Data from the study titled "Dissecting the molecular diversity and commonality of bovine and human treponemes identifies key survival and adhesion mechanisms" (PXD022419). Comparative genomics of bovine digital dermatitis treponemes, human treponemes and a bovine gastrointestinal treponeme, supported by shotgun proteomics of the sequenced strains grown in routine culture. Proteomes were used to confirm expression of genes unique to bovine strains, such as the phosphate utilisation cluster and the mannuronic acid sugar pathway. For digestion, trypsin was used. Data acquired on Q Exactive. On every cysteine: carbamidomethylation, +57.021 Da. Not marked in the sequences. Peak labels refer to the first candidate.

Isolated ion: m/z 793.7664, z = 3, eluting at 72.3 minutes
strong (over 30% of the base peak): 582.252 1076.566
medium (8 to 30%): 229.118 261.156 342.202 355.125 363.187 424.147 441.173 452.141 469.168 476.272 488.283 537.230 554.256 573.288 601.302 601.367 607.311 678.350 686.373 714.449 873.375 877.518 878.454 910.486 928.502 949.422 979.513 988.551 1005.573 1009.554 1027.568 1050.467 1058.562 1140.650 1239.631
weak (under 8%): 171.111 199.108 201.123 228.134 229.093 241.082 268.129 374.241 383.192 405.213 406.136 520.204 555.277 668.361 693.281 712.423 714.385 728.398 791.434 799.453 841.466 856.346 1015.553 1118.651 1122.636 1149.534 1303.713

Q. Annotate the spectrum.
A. {"y3 +SEK": 363.187, "y4 +I": 476.272, "y5 +M": 607.311, "y6 +A": 678.350, "y7 +L": 791.434, "y9 +TS": 979.513, "y10 +P": 1076.566, "y11 +Y": 1239.631, "b2 +DL": 229.118, "b3 +L": 342.202, "b6 +LKE": 712.423, "b7 +E": 841.466, "b8 +S": 928.502, "b9 +V": 1027.568, "b10 +L": 1140.650, "b11 +Y": 1303.713, "y10-H2O": 1058.562, "b8-H2O": 910.486, "b9-H2O": 1009.554, "b10-H2O": 1122.636, "a2": 201.123, "internal-PT-CO": 171.111, "internal-PT": 199.108, "internal-PTSLAM": 601.302}

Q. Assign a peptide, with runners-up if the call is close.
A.
1) DLLLKEESVLYPTSLAMISEK (prob. 99%)

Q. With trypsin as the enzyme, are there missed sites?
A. Yes: after K5 (1 in all).